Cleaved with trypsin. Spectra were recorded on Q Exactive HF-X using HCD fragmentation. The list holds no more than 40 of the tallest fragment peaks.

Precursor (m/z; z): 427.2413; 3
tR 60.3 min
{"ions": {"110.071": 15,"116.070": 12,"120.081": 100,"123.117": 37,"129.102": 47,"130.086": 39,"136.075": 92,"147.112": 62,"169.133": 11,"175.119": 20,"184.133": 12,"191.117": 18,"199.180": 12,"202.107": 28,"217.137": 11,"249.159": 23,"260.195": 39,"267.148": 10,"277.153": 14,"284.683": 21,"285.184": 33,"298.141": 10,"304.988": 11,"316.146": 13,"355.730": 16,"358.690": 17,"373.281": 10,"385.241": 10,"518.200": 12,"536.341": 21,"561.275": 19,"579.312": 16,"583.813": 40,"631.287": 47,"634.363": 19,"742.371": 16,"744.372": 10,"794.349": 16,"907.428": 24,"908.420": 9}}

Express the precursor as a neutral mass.
Taking the proton mass 1.00728 off the m/z and then multiplying by 3 gives 1278.702 Da.

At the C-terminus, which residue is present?
K = lysine.

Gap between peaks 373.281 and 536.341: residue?
It works out to 163.060, which fits tyrosine (Y) (residue mass 163.063).

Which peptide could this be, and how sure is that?
IMRDDIYLLK, confident, 99%

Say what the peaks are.
129.102 y1-H2O, 130.086 y1-NH3, 136.075 imm Y, 147.112 y1, 217.137 a2, 249.159 int. IY-CO, 260.195 y2, 277.153 int. IY, 316.146 b5++, 373.281 y3, 518.200 int. MRDD, 536.341 y4, 583.813 y9++, 631.287 b5, 744.372 b6, 907.428 b7

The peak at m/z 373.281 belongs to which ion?
m/z: 373.281 | Ion: y3 | Description: the last 3 residues (LLK), charge 1+

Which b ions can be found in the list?
b5, b6 and b7.